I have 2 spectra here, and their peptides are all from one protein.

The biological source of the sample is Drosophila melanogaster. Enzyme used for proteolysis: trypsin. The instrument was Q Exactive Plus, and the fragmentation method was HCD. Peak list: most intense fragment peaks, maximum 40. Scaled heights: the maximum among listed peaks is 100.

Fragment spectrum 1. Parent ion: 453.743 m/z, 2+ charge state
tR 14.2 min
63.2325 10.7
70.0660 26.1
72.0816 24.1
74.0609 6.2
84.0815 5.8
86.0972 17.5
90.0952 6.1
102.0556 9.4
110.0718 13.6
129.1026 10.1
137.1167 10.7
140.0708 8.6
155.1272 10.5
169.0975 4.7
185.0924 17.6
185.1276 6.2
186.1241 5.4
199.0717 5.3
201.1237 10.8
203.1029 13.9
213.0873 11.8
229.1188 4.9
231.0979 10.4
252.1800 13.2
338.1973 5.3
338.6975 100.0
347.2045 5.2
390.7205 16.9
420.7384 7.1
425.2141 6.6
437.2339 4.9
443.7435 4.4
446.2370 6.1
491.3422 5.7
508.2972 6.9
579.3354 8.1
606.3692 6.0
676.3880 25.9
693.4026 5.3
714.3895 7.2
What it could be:
1) ETPANAAPK[Label:13C(6)15N(2)] (99%)
Ion assignments: {"y1 +K[Label:13C(6)15N(2)]": 155.1272, "y2 +P": 252.1800, "y5 +NAA": 508.2972, "y6 +A": 579.3354, "y7 +P": 676.3880, "y7^2+": 338.6975, "b2 +ET": 231.0979, "y1-18": 137.1167, "b2-18": 213.0873, "a1": 102.0556, "a2": 203.1029, "internal-PA": 169.0975, "internal-PANAA": 425.2141, "imm(P)": 70.0660, "imm(T)": 74.0609}

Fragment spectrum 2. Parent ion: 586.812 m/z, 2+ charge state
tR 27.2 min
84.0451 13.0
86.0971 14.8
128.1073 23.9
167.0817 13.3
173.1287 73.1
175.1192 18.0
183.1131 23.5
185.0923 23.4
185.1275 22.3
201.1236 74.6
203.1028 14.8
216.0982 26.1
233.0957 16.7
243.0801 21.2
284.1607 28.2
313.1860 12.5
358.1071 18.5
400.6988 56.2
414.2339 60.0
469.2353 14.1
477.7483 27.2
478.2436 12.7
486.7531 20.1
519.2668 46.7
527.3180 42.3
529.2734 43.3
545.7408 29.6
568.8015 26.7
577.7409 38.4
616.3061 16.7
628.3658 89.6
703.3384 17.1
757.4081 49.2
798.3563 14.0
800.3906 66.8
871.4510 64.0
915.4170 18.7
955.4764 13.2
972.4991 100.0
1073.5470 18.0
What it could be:
1) VTTNETITQR[Label:13C(6)15N(4)] (99%)
Ion assignments: {"y1 +R[Label:13C(6)15N(4)]": 185.1275, "y2 +Q": 313.1860, "y3 +T": 414.2339, "y4 +I": 527.3180, "y5 +T": 628.3658, "y6 +E": 757.4081, "y7 +N": 871.4510, "y8 +T": 972.4991, "y8^2+": 486.7531, "y9 +T": 1073.5470, "b2 +VT": 201.1236, "y8-17": 955.4764, "y8-18^2+": 477.7483, "y8-17^2+": 478.2436, "b2-18": 183.1131, "b3-18": 284.1607, "a2": 173.1287, "internal-TT-18": 185.0923, "internal-TT": 203.1028, "internal-TN": 216.0982, "imm(E-18)": 84.0451, "imm(L/I)": 86.0971}

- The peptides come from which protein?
  Relative of woc, isoform C (row, A0A0B4KER0).

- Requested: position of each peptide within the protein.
  VTTNETITQR (559-568), ETPANAAPK (589-597).

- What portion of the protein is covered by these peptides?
  19 of its 1301 residues (1%).